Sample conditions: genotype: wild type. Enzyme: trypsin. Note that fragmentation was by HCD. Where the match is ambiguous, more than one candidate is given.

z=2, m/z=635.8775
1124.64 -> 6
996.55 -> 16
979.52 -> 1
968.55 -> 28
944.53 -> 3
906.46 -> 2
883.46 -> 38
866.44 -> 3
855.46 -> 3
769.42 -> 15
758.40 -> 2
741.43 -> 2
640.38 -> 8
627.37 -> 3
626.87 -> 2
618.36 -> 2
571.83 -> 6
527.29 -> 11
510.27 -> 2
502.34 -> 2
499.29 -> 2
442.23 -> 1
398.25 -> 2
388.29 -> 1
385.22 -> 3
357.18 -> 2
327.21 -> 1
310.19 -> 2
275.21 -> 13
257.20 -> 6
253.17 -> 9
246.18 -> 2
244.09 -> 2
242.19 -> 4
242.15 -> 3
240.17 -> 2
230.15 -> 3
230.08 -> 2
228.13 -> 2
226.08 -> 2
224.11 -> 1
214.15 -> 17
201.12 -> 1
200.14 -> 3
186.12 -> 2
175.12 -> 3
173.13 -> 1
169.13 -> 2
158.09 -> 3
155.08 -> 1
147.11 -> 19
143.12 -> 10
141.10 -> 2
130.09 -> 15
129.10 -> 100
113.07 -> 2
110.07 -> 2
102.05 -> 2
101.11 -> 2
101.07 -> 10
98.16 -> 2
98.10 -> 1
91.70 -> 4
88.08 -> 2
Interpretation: [Carbamidomethyl]-LRAEIENIKK
Reliability: more likely than not
Alternative assignments: none found
Neutral mass: 1269.740 Da
Peak annotations:
  147.11 y1+ +K
  275.21 y2+ +K
  388.29 y3+ +I
  502.34 y4+ +N
  944.53 y8+
  327.21 b2+ +[Carbamidomethyl]-LR
  398.25 b3+ +A
  527.29 b4+ +E
  640.38 b5+ +I
  769.42 b6+ +E
  385.22 b6++
  883.46 b7+ +N
  442.23 b7++
  996.55 b8+ +I
  1124.64 b9+ +K
  129.10 y1-H2O+
  130.09 y1-NH3+
  257.20 y2-H2O+
  310.19 b2-NH3+
  510.27 b4-NH3+
  866.44 b7-NH3+
  979.52 b8-NH3+
  143.12 a1+
  499.29 a4+
  741.43 a6+
  855.46 a7+
  968.55 a8+
  626.87 p-H2O++
  627.37 p-NH3++
  200.14 int. NI-CO
  226.08 int. EN-H2O
  228.13 int. NI
  242.19 int. IK
  244.09 int. EN
  357.18 int. IEN
  101.11 imm(K)
  102.05 imm(E)